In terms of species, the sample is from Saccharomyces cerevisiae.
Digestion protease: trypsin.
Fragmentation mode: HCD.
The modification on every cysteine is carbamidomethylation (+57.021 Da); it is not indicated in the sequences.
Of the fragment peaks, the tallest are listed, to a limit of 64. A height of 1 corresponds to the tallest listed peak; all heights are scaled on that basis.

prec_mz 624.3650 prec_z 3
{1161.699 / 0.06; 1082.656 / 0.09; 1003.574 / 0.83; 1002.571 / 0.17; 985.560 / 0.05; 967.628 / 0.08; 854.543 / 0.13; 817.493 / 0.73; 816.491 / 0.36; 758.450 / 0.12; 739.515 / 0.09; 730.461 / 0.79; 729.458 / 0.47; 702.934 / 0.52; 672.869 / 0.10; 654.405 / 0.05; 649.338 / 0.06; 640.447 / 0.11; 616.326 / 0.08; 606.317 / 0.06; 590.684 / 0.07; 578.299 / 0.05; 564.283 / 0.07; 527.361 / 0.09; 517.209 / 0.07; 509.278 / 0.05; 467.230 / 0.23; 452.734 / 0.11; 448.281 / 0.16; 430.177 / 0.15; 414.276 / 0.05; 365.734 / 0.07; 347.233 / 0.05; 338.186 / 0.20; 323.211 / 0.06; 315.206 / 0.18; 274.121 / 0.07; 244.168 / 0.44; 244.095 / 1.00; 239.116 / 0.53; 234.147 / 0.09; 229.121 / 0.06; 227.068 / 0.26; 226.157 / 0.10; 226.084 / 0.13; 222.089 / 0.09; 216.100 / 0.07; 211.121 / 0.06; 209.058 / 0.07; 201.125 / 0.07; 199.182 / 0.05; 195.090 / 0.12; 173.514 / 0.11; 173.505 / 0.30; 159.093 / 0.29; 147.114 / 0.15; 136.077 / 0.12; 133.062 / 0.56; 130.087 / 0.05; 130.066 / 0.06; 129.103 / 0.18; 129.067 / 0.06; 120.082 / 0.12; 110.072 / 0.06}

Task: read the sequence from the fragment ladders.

Since the precursor at m/z 624.3650 has charge 3+, its neutral mass is 1870.073 Da.

y series | from C-terminus | start H2O + H+ (19.018):
y1 147.114: +128.096 = K
y2 244.168: +97.054 = P
y3 315.206: +71.038 = A
y4 414.276: +99.070 = V
y5 527.361: +113.085 = L/I
y6 640.447: +113.086 = L/I
y7 739.515: +99.068 = V
y8 854.543: +115.028 = D
y9 967.628: +113.085 = L/I
y10 1082.656: +115.028 = D
Final y -> MH+: 788.42 = an unread stretch

b ladder, starting at 1.007 for a proton, read from the N-terminus:
b2 239.116: +238.109 = tentatively H + T, order unknown
b3 338.186: +99.070 = V
b4 467.230: +129.044 = E
b5 564.283: +97.053 = P

Given the precursor mass, the b ion at 564.283 and the y ion at 1082.656 break bonds that are 225.15 apart: tentatively K + P, order unknown

Partial sequence: <238.109>VEP<225.15>DLDVLLVAPK. Read L as L or I.

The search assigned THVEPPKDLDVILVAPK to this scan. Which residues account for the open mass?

TH weighs 238.107, for the gap of 238.109.
PK weighs 225.148, for the gap of 225.15.
Calculated mass 1870.056 Da; observed 1870.073 Da.

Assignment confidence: secure, 99%
Fragment ions: y(1) at 147.114; y(2) at 244.168; y(3) at 315.206; y(4) at 414.276; y(5) at 527.361; y(6) at 640.447; y(7) at 739.515; y(8) at 854.543; y(9) at 967.628; y(10) at 1082.656; y(12)^2+ at 654.405; y(13)^2+ at 702.934; y(16)^3+ at 590.684; b(2) at 239.116; b(3) at 338.186; b(4) at 467.230; b(5) at 564.283; b(8)^2+ at 452.734; b(9)^2+ at 509.278; b(11)^2+ at 616.326; b(12)^2+ at 672.869; y(1)-H2O at 129.103; y(1)-NH3 at 130.087; y(2)-H2O at 226.157; y(14)-H2O^2+ at 758.450; a(2) at 211.121; internal PPK at 323.211; immonium H at 110.072